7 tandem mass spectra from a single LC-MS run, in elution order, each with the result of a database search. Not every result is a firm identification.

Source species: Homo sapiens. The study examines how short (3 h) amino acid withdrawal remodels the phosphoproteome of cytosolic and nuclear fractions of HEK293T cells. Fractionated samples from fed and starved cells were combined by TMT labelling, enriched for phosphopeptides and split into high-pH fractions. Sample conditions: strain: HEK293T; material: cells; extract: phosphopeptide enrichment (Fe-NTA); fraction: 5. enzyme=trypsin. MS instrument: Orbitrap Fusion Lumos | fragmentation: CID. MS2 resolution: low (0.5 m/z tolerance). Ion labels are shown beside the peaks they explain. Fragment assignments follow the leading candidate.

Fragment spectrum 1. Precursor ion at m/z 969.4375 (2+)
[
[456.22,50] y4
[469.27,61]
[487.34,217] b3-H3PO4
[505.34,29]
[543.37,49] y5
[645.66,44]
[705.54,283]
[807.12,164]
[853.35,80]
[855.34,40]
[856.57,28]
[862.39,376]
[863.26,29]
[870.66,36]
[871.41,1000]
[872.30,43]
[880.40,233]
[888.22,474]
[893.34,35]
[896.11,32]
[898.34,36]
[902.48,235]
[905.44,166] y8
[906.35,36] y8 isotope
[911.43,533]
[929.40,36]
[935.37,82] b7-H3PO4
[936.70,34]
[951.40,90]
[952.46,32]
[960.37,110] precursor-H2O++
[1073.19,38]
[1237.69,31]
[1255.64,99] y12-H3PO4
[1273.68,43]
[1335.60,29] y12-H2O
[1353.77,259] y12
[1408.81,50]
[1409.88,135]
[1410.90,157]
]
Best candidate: (+229.16)-TSS(+79.97)PPSS(+79.97)PQHSPALR (50%); else (+229.16)-TSS(+79.97)PPSSPQHS(+79.97)PALR (20%); else (+229.16)-TSS(+79.97)PPS(+79.97)SPQHSPALR (10%)

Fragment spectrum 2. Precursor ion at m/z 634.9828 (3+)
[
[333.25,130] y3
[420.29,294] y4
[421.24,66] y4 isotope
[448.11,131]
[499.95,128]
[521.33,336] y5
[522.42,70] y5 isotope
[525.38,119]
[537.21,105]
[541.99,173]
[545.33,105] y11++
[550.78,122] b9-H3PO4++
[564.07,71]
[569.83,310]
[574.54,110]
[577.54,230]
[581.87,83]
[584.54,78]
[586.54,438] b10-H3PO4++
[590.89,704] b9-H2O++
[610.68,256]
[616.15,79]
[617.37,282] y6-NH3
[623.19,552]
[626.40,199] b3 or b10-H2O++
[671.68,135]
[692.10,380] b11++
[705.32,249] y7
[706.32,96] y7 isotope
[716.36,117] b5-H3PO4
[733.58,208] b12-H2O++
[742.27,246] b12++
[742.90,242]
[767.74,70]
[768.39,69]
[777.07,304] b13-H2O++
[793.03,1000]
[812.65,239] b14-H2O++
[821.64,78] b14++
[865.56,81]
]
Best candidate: (+229.16)-QTS(+79.97)STPSSLALTSASR (25%); else (+229.16)-QTSS(+79.97)TPSSLALTSASR (20%); else (+229.16)-QTSST(+79.97)PSSLALTSASR (20%); else (+229.16)-QT(+79.97)SSTPSSLALTSASR (15%)

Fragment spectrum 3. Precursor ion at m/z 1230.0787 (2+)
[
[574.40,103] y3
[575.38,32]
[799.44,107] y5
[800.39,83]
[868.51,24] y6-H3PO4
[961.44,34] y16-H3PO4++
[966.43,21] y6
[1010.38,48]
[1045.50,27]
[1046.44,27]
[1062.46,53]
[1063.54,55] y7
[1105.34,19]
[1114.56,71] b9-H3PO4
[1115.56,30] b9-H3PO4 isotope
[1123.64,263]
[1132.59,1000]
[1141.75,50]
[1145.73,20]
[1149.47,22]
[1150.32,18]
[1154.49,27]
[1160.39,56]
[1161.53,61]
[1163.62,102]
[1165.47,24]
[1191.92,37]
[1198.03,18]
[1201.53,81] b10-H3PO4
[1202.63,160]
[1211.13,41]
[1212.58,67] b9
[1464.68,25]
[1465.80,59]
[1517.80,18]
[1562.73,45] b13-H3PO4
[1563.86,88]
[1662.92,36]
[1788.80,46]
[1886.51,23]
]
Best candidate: (+229.16)-LPQSSSSES(+79.97)SPPS(+79.97)PQPTK(+229.16) (35%); else (+229.16)-LPQSSSSESS(+79.97)PPS(+79.97)PQPTK(+229.16) (15%); else (+229.16)-LPQS(+79.97)SSSESSPPS(+79.97)PQPTK(+229.16) (10%); else (+229.16)-LPQSSSS(+79.97)ESSPPS(+79.97)PQPTK(+229.16) (10%)

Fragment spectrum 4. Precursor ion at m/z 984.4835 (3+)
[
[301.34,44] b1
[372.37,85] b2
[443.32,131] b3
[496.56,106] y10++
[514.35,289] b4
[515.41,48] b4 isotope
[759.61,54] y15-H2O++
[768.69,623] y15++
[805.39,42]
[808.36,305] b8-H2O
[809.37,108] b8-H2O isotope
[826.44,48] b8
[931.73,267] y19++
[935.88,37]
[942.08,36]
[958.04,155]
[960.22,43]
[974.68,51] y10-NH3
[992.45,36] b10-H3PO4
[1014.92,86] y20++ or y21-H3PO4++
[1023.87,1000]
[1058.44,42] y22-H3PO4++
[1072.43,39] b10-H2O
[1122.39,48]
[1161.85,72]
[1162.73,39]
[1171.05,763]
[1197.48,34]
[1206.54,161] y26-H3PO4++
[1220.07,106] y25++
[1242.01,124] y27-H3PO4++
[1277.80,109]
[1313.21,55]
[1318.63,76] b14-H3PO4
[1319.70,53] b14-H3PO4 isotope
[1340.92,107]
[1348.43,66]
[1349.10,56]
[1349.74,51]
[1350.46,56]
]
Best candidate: (+229.16)-AAAAPGASPS(+79.97)PGGDAAWSEAGPGPRPLAR (75%); else (+229.16)-AAAAPGAS(+79.97)PSPGGDAAWSEAGPGPRPLAR (15%)

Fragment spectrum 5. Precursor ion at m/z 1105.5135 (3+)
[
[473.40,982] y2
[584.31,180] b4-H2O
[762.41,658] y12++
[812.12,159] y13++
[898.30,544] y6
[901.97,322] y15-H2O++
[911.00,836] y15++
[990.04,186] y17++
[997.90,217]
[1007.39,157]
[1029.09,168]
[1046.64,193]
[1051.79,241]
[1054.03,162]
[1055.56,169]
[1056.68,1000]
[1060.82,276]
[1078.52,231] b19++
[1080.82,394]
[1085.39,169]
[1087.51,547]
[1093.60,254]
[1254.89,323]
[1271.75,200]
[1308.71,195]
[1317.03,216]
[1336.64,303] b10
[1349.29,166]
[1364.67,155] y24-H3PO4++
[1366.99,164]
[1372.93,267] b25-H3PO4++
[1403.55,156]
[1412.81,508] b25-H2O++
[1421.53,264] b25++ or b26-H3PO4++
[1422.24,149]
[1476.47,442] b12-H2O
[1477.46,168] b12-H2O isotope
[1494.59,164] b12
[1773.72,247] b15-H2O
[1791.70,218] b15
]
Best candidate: (+229.16)-TASIS(+79.97)SS(+79.97)PSEGTPTVGSYGC(+57.02)TPQSLPK(+229.16) (20%); else (+229.16)-TAS(+79.97)ISSS(+79.97)PSEGTPTVGSYGC(+57.02)TPQSLPK(+229.16) (20%); else (+229.16)-TASISS(+79.97)S(+79.97)PSEGTPTVGSYGC(+57.02)TPQSLPK(+229.16) (15%); else (+229.16)-TAS(+79.97)ISS(+79.97)SPSEGTPTVGSYGC(+57.02)TPQSLPK(+229.16) (5%)

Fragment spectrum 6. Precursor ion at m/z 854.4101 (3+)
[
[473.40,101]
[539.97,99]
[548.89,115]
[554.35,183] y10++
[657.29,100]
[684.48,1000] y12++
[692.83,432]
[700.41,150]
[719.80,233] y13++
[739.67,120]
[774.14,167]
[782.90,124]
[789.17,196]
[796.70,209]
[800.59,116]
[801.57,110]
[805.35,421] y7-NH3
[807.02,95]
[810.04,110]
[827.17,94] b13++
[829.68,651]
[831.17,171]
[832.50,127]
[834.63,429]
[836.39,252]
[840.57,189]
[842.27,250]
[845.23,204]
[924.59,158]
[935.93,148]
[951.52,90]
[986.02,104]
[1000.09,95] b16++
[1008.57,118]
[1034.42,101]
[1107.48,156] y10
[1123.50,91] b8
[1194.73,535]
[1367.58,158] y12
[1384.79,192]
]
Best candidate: (+229.16)-QLSSTS(+79.97)PLAPYPTSQMVSSDR (40%); else (+229.16)-QLS(+79.97)STSPLAPYPTSQMVSSDR (5%); else (+229.16)-QLSS(+79.97)TSPLAPYPTSQMVSSDR (5%); else (+229.16)-QLSST(+79.97)SPLAPYPTSQMVSSDR (5%)

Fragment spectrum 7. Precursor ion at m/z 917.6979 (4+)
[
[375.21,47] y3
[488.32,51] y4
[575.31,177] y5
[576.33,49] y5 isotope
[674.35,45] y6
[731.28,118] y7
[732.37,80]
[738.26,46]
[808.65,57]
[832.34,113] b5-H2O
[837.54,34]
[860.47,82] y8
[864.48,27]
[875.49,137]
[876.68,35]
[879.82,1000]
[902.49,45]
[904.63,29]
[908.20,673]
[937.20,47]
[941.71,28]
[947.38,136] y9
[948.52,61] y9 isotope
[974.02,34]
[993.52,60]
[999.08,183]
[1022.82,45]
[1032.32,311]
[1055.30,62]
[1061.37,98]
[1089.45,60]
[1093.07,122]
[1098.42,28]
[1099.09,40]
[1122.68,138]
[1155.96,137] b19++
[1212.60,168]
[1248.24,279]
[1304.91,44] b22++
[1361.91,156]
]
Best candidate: (+229.16)-SLEQYDQVLDGAHGAS(+79.97)LTDLANLSEGVSLAER (40%); else (+229.16)-S(+79.97)LEQYDQVLDGAHGASLTDLANLSEGVSLAER (25%); else (+229.16)-SLEQYDQVLDGAHGASLT(+79.97)DLANLSEGVSLAER (15%)